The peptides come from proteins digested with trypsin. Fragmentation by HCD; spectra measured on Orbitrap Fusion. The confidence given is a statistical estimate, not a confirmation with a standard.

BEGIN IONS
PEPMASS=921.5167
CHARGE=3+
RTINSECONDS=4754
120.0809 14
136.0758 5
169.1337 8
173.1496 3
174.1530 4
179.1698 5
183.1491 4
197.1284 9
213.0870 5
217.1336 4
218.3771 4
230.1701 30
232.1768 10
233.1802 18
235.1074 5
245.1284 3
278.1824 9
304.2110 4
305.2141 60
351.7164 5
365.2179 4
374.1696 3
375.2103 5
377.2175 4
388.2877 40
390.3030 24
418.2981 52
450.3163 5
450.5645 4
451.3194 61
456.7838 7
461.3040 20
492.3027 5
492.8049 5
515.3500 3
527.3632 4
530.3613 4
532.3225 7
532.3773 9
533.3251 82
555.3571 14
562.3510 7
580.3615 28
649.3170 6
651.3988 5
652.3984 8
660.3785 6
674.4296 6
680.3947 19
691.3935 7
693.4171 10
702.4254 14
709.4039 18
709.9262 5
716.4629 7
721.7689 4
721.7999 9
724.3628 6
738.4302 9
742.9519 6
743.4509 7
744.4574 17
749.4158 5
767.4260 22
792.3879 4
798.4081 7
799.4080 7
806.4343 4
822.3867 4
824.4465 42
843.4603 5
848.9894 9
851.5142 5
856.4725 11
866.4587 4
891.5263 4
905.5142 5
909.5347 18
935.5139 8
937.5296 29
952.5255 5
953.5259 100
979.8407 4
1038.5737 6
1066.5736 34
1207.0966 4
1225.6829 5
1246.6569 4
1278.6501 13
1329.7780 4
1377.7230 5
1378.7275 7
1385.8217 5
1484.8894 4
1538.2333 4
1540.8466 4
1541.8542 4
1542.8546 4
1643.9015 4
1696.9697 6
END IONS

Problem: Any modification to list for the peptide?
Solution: Yes. To report: a TMTpro tag on the N-terminus, a TMTpro tag on K11 and a TMTpro tag on K16.

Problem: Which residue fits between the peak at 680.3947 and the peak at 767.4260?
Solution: The peaks are 87.0313 apart, matching serine (S) with residue mass 87.0320.

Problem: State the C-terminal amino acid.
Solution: K, lysine.

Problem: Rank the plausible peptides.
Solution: [TMTpro]-LDFSGIEPDVK[TMTpro]PFEEK[TMTpro]
Match confidence: 0.99
Lower-ranked matches: none

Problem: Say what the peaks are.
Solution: {"120.08": "imm. F", "213.09": "internal PD", "217.13": "internal PF-CO", "235.11": "internal FS", "245.13": "internal PF", "305.21": "tag ion", "374.17": "internal PFE", "390.30": "a1", "418.30": "b1", "451.32": "y1", "530.36": "internal K[TMTpro]P", "532.38": "internal VK[TMTpro]", "533.33": "b2", "562.35": "y2-H2O", "580.36": "y2", "652.40": "a3", "680.39": "b3", "691.39": "y3-H2O", "693.42": "y6^2+", "709.40": "y3", "742.95": "y7^2+", "743.45": "y7^2+ isotope", "744.46": "internal PDVK[TMTpro]", "749.42": "b4-H2O", "767.43": "b4", "806.43": "b5-H2O", "824.45": "b5", "848.99": "y9^2+", "856.47": "y4", "905.51": "b11^2+", "909.53": "a6", "935.51": "y5-H2O", "937.53": "b6", "953.53": "y5", "1038.57": "a7", "1066.57": "b7", "1278.65": "b9", "1377.72": "b10", "1378.73": "b10 isotope", "1385.82": "y6", "1484.89": "y7", "1696.97": "y9"}

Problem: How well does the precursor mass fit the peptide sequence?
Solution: Error -2.8 ppm vs. calculated m/z 921.5193.

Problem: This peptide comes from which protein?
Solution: Dedicator of cytokinesis 11 (Dock11, A0A0G2JV16), residues 347 to 362.

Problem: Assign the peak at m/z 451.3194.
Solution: The signal at m/z 451.3194 is annotated y1: the last residue (K), charge 1+.